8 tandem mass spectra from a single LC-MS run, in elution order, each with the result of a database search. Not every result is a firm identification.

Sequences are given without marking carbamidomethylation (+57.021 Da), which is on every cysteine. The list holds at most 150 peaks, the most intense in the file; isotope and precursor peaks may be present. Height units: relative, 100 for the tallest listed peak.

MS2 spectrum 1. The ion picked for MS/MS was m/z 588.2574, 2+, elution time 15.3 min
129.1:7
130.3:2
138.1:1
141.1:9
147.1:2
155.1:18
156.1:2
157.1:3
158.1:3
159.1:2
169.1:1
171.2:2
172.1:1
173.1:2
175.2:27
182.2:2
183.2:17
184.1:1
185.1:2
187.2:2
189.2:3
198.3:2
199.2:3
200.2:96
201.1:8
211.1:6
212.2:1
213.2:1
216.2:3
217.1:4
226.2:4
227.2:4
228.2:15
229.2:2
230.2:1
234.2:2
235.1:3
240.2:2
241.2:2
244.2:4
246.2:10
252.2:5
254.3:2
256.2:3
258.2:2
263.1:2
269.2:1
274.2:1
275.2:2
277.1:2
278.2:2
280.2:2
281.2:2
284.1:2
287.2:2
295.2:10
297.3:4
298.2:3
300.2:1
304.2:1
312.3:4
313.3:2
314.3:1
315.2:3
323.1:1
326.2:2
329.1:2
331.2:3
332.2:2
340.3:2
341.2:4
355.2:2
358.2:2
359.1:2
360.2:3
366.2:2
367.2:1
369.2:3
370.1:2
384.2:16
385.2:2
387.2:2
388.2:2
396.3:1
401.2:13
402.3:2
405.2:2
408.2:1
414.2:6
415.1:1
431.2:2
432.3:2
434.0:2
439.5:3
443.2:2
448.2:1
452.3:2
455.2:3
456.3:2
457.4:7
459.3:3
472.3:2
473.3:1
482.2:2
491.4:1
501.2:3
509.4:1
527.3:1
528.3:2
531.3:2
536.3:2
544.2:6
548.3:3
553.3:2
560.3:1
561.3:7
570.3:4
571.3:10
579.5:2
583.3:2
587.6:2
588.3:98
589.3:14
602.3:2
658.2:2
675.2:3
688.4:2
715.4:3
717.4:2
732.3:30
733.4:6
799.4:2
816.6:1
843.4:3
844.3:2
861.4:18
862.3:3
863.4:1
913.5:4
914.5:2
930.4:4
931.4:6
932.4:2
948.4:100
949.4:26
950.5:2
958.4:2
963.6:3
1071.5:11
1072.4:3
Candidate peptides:
- NISEGNCPER, probability 99%
Elemental formula: C45H74N16O19S; Matched intensity: 47%; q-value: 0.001
Ions assigned: 157.1 y1-H2O+, 158.1 y1-NH3+, 175.2 y1+, 200.2 a2+, 211.1 b2-NH3+, 228.2 b2+, 315.2 b3+, 384.2 y3-NH3+, 385.2 y3-NH3+ iso1, 401.2 y3+, 402.3 y3+ iso1, 501.2 b5+, 544.2 y4-NH3+, 561.3 y4+, 675.2 y5+, 715.4 y6-NH3+, 732.3 y6+, 733.4 y6+ iso1, 843.4 y7-H2O+, 861.4 y7+, 862.3 y7+ iso1, 930.4 y8-H2O+, 931.4 y8-NH3+, 932.4 y8-NH3+ iso1, 948.4 y8+, 949.4 y8+ iso1

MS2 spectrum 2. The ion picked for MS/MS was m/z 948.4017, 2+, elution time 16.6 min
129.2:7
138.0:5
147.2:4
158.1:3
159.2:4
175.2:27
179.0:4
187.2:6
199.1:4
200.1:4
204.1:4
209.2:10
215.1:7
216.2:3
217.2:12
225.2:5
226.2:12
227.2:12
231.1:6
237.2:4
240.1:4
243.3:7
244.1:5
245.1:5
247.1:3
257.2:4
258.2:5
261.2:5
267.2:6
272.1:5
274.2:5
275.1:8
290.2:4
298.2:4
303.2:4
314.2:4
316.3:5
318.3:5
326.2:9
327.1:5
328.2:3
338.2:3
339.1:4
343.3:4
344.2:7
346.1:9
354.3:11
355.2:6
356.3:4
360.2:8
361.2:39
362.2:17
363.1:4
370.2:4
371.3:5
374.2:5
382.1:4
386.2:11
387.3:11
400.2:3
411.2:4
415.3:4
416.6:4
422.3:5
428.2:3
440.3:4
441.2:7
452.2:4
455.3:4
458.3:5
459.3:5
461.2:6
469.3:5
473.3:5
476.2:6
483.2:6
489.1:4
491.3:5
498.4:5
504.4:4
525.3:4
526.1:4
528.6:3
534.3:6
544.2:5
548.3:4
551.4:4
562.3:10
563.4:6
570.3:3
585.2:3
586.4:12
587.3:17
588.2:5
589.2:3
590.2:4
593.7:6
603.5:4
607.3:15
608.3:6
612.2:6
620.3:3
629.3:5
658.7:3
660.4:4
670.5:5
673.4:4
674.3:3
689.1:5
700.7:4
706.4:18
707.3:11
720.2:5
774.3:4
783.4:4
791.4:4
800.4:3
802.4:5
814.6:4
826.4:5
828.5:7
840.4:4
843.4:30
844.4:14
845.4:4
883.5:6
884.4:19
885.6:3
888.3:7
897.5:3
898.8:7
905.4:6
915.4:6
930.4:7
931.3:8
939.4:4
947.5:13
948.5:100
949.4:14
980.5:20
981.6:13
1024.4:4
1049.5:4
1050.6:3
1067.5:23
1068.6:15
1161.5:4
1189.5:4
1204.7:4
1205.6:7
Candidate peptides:
- TDTEDEHSHHVMDSVR selected as M+1, probability 99%
Elemental formula: C75H115N25O31S; Matched intensity: 29%; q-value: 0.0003; Protein's organism: Homo sapiens
Ions assigned: 158.1 y1-NH3+, 175.2 y1+, 199.1 b2-H2O+, 217.2 b2+, 257.2 y2-NH3+, 274.2 y2+, 290.2 a3+, 343.3 y3-H2O+, 344.2 y3-NH3+, 361.2 y3+, 476.2 y4+, 544.2 b5-H2O+, 562.3 b5+, 607.3 y5+, 608.3 y5+ iso1, 706.4 y6+, 707.3 y6+ iso1, 800.4 a7+, 826.4 y7-NH3+, 843.4 y7+, 844.4 y7+ iso1, 915.4 b8+, 980.5 y8+, 981.6 y8+ iso1, 1049.5 y9-H2O+, 1067.5 y9+, 1068.6 y9+ iso1, 1189.5 b10+, 1204.7 y10+

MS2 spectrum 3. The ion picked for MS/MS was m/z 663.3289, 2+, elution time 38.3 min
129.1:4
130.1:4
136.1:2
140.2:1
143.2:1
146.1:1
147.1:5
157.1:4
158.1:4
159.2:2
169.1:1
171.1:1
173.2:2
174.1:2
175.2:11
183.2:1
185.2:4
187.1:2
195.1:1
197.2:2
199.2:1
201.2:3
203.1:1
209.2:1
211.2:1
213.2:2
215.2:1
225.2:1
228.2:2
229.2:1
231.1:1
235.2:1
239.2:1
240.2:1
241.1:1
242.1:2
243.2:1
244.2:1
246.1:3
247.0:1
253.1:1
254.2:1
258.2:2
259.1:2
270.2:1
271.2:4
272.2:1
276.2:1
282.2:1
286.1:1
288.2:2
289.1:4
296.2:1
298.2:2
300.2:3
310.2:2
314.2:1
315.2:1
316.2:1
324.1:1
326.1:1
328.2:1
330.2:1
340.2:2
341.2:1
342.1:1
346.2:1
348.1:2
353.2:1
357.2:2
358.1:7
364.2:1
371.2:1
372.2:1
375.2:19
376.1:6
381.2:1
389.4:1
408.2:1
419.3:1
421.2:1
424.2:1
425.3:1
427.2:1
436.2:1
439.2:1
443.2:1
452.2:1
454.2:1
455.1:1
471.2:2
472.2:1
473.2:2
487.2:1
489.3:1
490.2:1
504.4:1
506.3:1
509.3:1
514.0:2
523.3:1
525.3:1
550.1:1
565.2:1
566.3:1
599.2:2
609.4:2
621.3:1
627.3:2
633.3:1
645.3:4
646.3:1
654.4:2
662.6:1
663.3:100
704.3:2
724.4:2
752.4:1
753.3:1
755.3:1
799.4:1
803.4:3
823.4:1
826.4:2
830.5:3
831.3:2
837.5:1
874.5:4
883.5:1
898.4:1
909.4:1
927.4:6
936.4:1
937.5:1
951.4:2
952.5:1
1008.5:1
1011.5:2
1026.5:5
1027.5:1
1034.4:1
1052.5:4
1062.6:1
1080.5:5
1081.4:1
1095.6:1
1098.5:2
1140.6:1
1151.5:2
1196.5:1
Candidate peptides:
- EGIVTATEQEVK, carrying a sodium ion in place of a proton (+21.982 Da) at an undetermined site, probability 90%
Protein's organism: Homo sapiens
Ions assigned: 129.1 y1-H2O+, 147.1 y1+, 169.1 b2-H2O+, 187.1 b2+, 228.2 y2-H2O+, 246.1 y2+, 282.2 b3-H2O+, 300.2 b3+, 357.2 y3-H2O+, 358.1 y3-NH3+, 371.2 a4+, 375.2 y3+, 376.1 y3+ iso1, 381.2 b4-H2O+, 514.0 y9++, 755.3 y6+, 823.4 b8+, 826.4 y7+, 909.4 y8-H2O+, 927.4 y8+, 951.4 b9+, 952.5 b9+ iso1, 1008.5 y9-H2O+, 1026.5 y9+, 1027.5 y9+ iso1, 1052.5 a10+, 1062.6 b10-H2O+, 1080.5 b10+, 1081.4 b10+ iso1, 1151.5 a11+, 1196.5 y11+

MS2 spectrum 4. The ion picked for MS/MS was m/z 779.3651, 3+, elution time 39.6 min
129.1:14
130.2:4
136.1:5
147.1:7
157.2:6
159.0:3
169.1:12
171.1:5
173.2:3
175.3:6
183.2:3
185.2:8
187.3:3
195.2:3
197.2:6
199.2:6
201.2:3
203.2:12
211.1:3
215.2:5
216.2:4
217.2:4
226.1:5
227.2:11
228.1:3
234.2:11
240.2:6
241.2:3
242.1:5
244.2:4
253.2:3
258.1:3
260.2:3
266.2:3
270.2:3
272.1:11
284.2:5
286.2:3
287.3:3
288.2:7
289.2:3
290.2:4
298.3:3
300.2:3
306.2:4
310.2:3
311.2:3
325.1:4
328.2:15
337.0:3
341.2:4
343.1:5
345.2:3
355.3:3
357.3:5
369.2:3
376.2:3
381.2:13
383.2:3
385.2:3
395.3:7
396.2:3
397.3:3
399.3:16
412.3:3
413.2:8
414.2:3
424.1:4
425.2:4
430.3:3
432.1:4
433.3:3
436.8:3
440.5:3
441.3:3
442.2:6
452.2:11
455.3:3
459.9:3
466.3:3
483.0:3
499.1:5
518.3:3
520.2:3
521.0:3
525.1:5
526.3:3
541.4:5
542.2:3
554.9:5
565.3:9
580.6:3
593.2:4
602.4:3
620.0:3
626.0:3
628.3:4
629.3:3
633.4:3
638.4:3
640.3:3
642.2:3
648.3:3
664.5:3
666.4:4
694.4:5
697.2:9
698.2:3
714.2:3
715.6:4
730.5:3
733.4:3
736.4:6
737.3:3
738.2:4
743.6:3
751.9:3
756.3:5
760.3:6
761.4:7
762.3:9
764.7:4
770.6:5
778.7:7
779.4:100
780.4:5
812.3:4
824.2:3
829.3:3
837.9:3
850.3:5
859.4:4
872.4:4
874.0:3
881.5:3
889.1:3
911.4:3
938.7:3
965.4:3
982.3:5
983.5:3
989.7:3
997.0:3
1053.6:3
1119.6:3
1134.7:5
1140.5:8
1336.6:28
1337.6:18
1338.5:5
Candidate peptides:
- VGDSTPVSEKPVSAAVDANASESP and a sodium ion in place of a proton (+21.982 Da), position not fixed by the fragments, probability 90%
Protein's organism: Homo sapiens
Ions assigned: 129.1 a2+, 157.2 b2+, 203.2 y2+, 272.1 b3+, 442.2 b5-H2O+, 697.2 y7+, 698.2 y7+ iso1, 812.3 y8+, 872.4 b9+, 911.4 y9+, 965.4 y10-NH3+, 989.7 y20++, 1140.5 y12+, 1336.6 y14+, 1337.6 y14+ iso1

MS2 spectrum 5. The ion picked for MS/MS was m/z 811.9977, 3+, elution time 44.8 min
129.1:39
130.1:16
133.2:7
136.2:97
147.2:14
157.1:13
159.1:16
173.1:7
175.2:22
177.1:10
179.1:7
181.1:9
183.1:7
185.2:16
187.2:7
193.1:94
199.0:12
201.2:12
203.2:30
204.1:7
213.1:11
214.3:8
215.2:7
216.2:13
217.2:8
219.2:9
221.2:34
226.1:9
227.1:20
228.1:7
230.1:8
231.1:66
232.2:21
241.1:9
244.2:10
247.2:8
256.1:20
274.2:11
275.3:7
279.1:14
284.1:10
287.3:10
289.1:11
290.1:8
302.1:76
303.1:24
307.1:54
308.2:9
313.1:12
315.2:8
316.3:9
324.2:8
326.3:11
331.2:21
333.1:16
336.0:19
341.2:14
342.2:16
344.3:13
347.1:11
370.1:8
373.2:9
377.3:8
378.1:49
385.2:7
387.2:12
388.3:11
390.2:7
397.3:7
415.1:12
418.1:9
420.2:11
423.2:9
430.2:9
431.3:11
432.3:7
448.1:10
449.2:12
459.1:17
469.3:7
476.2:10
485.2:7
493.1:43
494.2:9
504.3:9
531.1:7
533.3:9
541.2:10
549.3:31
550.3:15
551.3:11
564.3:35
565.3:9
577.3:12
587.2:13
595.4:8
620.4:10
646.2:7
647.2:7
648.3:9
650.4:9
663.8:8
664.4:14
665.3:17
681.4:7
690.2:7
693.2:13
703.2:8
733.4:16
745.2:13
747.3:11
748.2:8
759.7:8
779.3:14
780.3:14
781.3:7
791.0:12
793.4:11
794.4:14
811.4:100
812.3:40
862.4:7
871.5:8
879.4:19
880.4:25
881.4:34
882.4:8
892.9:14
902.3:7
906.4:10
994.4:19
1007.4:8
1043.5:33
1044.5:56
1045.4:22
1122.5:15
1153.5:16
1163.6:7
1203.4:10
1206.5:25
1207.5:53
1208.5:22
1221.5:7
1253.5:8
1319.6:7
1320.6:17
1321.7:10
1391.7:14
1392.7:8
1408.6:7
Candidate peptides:
- GYDSAGVGFDGGNDKDWEAN(+0.98)ACK, probability 99%
Elemental formula: C102H144N28O40S; Matched intensity: 27%; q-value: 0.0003; Protein's organism: Homo sapiens
Ions assigned: 129.1 y1-H2O+, 136.2 immonium Y, 147.2 y1+, 159.1 immonium W, 193.1 a2+, 221.2 b2+, 247.2 y4++, 289.1 y2-H2O+, 307.1 y2+, 336.0 b3+, 378.1 y3+, 423.2 b4+, 493.1 y4+, 533.3 b6-H2O+ or b12-H2O++, 564.3 y5+, 565.3 y5+ iso1, 650.4 b7+, 693.2 y6+, 733.4 y13++, 791.0 y14++, 871.5 b17++, 879.4 y7+, 892.9 y16++, 994.4 y8+, 1122.5 y9+, 1408.6 y12+

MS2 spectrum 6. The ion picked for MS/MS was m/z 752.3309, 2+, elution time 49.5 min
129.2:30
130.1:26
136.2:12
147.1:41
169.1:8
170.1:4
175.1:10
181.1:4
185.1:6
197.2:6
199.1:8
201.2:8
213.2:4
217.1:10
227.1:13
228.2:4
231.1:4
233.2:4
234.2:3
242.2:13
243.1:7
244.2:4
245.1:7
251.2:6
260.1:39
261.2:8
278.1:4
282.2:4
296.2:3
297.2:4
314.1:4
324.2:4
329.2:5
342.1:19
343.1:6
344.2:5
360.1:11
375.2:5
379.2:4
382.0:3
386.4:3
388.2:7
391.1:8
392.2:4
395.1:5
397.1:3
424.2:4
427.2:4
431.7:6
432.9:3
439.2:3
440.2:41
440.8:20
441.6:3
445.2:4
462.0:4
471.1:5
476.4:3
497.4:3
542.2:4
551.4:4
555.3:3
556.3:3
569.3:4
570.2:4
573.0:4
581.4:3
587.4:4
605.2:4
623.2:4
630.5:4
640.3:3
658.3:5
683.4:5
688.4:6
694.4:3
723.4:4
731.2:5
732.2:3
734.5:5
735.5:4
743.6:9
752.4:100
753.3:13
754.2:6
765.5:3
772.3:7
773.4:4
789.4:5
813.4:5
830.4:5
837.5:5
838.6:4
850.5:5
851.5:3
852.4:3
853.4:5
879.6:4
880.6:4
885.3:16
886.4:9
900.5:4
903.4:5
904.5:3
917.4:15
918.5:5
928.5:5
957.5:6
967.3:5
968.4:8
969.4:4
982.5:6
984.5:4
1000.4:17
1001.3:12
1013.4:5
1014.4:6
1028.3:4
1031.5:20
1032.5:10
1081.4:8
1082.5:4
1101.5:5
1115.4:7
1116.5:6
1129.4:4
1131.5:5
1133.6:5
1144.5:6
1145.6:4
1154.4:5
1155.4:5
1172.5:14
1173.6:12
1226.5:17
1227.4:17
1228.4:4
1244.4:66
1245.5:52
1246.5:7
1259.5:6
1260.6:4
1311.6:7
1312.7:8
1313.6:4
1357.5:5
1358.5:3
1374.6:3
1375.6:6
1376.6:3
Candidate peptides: no confident match

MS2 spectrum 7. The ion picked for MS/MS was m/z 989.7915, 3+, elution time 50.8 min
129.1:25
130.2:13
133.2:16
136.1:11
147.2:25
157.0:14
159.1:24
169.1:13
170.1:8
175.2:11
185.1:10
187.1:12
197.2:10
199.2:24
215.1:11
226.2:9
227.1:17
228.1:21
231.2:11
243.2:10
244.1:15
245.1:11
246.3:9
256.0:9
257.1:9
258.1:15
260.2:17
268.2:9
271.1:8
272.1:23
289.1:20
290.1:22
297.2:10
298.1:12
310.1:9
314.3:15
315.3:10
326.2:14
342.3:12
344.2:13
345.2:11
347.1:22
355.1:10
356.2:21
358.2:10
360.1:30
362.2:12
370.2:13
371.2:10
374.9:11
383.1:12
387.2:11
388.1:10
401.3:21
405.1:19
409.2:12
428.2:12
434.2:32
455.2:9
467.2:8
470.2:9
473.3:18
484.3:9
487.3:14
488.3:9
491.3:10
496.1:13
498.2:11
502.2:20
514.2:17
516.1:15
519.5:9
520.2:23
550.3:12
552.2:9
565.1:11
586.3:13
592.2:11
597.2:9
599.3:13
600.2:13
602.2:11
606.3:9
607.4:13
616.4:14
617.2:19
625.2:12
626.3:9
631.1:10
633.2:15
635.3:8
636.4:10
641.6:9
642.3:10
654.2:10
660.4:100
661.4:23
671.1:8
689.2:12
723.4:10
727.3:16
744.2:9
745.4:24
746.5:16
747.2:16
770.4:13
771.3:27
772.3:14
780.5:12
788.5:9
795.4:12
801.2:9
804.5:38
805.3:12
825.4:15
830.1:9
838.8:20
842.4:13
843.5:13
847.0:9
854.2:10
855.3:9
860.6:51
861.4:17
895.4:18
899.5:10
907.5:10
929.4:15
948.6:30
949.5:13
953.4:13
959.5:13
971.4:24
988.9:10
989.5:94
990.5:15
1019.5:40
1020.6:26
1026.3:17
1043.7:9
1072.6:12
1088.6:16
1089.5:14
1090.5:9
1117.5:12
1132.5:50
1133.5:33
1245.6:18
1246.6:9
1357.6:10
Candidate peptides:
- KKTEEEDVECEDDLILACQPESSLK selected as M+2, probability 99%
Elemental formula: C122H201N31O50S2; Matched intensity: 28%; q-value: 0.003; Protein's organism: Homo sapiens
Ions assigned: 129.1 y1-H2O+ or b2++, 147.2 y1+, 260.2 y2+, 347.1 y3+, 358.2 b3+, 434.2 y4+, 487.3 b4+, 616.4 b5+, 660.4 y6+, 661.4 y6+ iso1, 745.4 b6+, 788.5 y7+, 804.5 b13++, 860.6 b14++ or b7+, 948.6 y8+, 949.5 y8+ iso1, 959.5 b8+, 1019.5 y9+, 1020.6 y9+ iso1, 1088.6 b9+, 1132.5 y10+, 1133.5 y10+ iso1, 1245.6 y11+, 1246.6 y11+ iso1

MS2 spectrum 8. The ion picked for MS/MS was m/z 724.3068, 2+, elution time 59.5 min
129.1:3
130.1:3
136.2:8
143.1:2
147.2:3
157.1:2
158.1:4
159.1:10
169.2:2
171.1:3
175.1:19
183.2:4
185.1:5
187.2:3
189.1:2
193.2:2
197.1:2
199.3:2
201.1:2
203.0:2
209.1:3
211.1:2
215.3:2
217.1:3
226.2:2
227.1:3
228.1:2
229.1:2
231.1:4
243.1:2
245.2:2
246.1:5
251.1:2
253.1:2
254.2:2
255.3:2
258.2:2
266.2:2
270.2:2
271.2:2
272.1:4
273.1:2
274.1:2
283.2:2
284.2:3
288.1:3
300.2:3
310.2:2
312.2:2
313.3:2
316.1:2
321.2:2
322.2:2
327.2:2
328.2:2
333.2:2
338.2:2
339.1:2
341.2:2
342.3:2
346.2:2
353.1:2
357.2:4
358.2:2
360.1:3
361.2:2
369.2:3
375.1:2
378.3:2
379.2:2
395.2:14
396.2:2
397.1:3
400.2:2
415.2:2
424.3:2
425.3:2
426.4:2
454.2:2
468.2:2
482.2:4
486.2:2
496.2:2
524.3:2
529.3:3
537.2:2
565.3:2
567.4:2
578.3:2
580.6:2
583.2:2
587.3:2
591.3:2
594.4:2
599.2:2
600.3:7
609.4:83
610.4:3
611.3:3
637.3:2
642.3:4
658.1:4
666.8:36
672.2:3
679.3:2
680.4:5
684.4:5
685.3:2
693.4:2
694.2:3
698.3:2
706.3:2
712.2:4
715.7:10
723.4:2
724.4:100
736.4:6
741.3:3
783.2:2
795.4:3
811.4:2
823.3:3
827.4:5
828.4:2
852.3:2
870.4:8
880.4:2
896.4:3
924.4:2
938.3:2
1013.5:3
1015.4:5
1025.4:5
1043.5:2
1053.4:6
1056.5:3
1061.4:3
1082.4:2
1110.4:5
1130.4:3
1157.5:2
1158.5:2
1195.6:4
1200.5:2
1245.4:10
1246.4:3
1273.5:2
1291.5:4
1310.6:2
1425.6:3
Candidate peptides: none found

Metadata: The biological material was derived from Homo sapiens. Proteomic profiling of nine commonly used hepatocellular carcinoma cell lines, with each cell line's digest fractionated by high-pH reversed-phase chromatography into six fractions and analysed by data-dependent LC-MS/MS. The aim is a proteome overview of the cell lines and a spectral library for DIA quantification. The runs here are the six fractions of one replicate of the HCCLM3 cell line. Cells lysed in T-PER with sonication, FASP trypsin digestion, high-pH reversed-phase tip fractionation into six fractions; nanoLC C18 80-min gradient on Orbitrap Fusion Lumos, DDA with HCD and ion-trap MS2. Conditions of this sample: run type: fraction series; strain: HCCLM3; material: cultured cells; health: hepatocellular carcinoma; medium: DMEM with 10% fetal bovine serum; extract: whole-cell lysate tryptic peptides, high-pH reversed-phase fractionated; fraction: 1. Digestion enzyme: trypsin. Fragmentation by HCD. Fragment masses are of low resolution, good to about 0.5 m/z.